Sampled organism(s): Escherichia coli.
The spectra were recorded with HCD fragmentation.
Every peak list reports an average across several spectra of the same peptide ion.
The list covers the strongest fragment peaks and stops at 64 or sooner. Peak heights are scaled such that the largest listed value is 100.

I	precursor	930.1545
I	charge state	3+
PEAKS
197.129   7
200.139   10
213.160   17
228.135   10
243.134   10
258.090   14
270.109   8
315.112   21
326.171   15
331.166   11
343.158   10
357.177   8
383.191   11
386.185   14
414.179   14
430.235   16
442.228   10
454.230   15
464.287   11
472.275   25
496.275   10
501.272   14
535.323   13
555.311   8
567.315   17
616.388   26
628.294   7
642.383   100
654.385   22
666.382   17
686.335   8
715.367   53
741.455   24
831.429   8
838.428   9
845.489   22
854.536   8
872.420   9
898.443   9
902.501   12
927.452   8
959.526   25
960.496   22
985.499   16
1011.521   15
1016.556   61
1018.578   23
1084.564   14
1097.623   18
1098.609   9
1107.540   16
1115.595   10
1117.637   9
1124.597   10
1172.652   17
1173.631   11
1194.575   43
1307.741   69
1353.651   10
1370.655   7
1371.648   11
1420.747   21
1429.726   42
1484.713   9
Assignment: IVNADNPLFVYLPC[Carbamidomethyl]GVGGGPGGVAFGLK - 0.90
Modifications: carbamidomethylation on C14
Molecular formula: C129H198N32O35S
Theoretical neutral mass: 2787.4418 Da
Intensity explained: 28%
Backbone bonds with an ion: 9 of 27
Marked peaks: 213.160 b2+, 228.135 int(GVA), 315.112 int(PC[Carbamidomethyl]G), 414.179 int(PC[Carbamidomethyl]GV), 464.287 y4+, 535.323 y5+, 715.367 y16++, 845.489 y9+, 902.501 y10+, 959.526 y11+, 1016.556 y12+, 1098.609 y13-NH3+, 1172.652 y14+, 1429.726 y16+